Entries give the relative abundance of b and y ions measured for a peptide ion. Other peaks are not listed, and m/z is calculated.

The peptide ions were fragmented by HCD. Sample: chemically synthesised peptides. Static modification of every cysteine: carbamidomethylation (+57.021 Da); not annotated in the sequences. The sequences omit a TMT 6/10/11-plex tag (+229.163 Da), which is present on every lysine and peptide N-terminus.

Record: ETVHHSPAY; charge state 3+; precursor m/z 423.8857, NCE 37
833.447,0.020 "b5";
696.388,1.000 "b4";
559.329,0.550 "b3";
544.788,0.020 "b8^2";
509.269,0.110 "b7^2";
460.743,0.530 "b6^2";
460.260,0.270 "b2";
417.227,0.210 "b5^2";
359.213,0.080 "b1";
348.698,0.060 "b4^2";
253.118,0.020 "y2";
182.081,0.330 "y1"

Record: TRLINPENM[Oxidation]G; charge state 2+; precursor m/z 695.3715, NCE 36
1167.668,0.280 "b8";
1053.625,0.420 "b7";
827.530,0.700 "b5";
713.487,0.160 "b4";
600.403,0.050 "b3";
584.338,1.000 "b8^2";
563.213,0.120 "y5";
527.316,0.830 "b7^2";
487.319,0.090 "b2";
462.795,0.220 "b6^2";
414.269,0.330 "b5^2";
337.118,0.090 "y3";
223.075,0.090 "y2"

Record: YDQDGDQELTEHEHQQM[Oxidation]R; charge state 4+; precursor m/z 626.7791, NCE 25
1180.496,0.090 "b8";
1051.453,0.060 "b7";
934.895,0.090 "y15^2";
923.394,0.330 "b6";
877.382,0.140 "y14^2";
848.871,0.220 "y13^2";
844.373,0.040 "y6";
808.367,0.250 "b5";
791.357,0.470 "y12^2";
751.346,0.310 "b4";
728.321,0.160 "b16^3";
727.328,0.800 "y11^2";
715.330,0.040 "y5";
662.807,1.000 "y10^2";
636.319,0.380 "b3";
623.599,0.040 "y15^3";
606.265,0.680 "y9^2";
585.257,0.160 "y14^3";
578.271,0.030 "y4";
566.250,0.130 "y13^3";
555.741,0.100 "y8^2";
527.907,0.120 "y12^3";
508.260,0.340 "b2";
491.220,0.140 "y7^2";
485.221,0.030 "y11^3";
442.207,0.090 "y10^3";
404.512,0.020 "y9^3";
393.234,0.110 "b1";
175.119,0.060 "y1"